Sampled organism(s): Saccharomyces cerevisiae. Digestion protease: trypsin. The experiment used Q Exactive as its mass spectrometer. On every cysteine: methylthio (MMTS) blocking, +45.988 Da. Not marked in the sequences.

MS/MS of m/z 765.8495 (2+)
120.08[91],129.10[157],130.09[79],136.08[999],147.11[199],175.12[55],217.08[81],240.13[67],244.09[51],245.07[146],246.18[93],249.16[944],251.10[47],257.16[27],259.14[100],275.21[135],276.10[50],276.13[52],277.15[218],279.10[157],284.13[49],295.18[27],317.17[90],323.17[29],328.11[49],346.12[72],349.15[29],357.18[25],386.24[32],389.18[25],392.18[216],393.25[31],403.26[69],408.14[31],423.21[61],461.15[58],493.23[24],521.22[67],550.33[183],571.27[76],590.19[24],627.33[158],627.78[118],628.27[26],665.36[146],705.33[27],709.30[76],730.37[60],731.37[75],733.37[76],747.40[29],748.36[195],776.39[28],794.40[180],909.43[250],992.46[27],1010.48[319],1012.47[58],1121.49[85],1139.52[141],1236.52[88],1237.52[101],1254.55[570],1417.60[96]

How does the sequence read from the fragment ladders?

The neutral mass calculated from the precursor m/z 765.8495 and charge 2+ is 1529.684 Da.

y ions read from the C-terminal end; the starting point is water plus a proton (19.018):
y1 147.11: +128.09 = K
y2 275.21: +128.10 = K
y3 403.26: +128.05 = Q
y4 550.33: +147.07 = F
y5 665.36: +115.03 = D
y6 794.40: +129.04 = E
y7 909.43: +115.03 = D
y8 1010.48: +101.05 = T
y9 1139.52: +129.04 = E
y10 1254.55: +115.03 = D
y11 1417.60: +163.05 = Y
End of the y ladder to MH+: 113.09 = L/I

The b ladder begins at 1.007 (a proton) and is read from the N-terminus:
b2 277.15: +276.14 = a gap, perhaps L/I + Y
b3 392.18: +115.03 = D
b4 521.22: +129.04 = E

So the match is LYDETDEDFQKK, and its mass works out to 1529.689 Da. Note that the steps do not separate L from I.

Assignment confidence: near certain
Peak assignments:
120.08: imm(F)
129.10: y1-H2O
130.09: y1-NH3
136.08: imm(Y)
147.11: y1
217.08: internal TD
245.07: internal DE
249.16: a2
251.10: internal YD-CO
257.16: internal QK
259.14: b2-H2O
275.21: y2
276.13: internal FQ
277.15: b2
279.10: internal YD
328.11: internal DET-H2O
346.12: internal DET
386.24: y3-NH3
392.18: b3
403.26: y3
408.14: internal YDE
461.15: internal DETD
493.23: a4
521.22: b4
550.33: y4
627.78: y10++
665.36: y5
709.30: y11++
776.39: y6-H2O
794.40: y6
909.43: y7
992.46: y8-H2O
1010.48: y8
1139.52: y9
1237.52: y10-NH3
1254.55: y10
1417.60: y11